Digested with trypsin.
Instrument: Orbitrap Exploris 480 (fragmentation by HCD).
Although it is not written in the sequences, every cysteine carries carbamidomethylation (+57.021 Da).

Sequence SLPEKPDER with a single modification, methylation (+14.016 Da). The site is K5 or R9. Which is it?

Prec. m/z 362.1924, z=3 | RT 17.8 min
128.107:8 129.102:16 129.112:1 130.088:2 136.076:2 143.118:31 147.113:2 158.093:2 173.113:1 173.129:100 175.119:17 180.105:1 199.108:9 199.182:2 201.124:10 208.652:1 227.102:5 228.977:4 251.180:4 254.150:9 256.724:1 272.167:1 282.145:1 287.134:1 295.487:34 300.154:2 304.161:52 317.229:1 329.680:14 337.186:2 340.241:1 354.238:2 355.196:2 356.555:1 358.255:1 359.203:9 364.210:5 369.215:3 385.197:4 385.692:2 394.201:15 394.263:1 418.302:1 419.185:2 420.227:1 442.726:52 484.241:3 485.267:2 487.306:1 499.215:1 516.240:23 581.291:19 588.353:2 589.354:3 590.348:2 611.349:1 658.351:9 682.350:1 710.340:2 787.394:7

Modified at K5: SLPEK[+14.0157]PDER. Take y1 at 175.119, y2 at 304.161 and y4 at 516.240: this evidence fits K5 and not R9.

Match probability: 0.90
Ions assigned: a2 = 173.129 | y2 = 304.161 | y7++ = 442.726 | y7+++ = 295.487 | y4 = 516.240 | PEK[+14.0157]PD internal = 581.291 | y1 = 175.119 | y6++ = 394.201 | y5++ = 329.680 | b2 = 201.124 | y5 = 658.351 | PE-CO internal = 199.108 | y6 = 787.394 | PE internal = 227.102 | y6-H2O++ = 385.197 | EK[+14.0157]PD internal = 484.241 | PEK[+14.0157] internal = 369.215 | y6-NH3++ = 385.692 | K[+14.0157]PD internal = 355.196 | y1-NH3 = 158.093 | PEK[+14.0157]PDE internal = 710.340 | y3 = 419.185 | immonium R = 129.112 | y2-NH3 = 287.134 | y4-NH3 = 499.215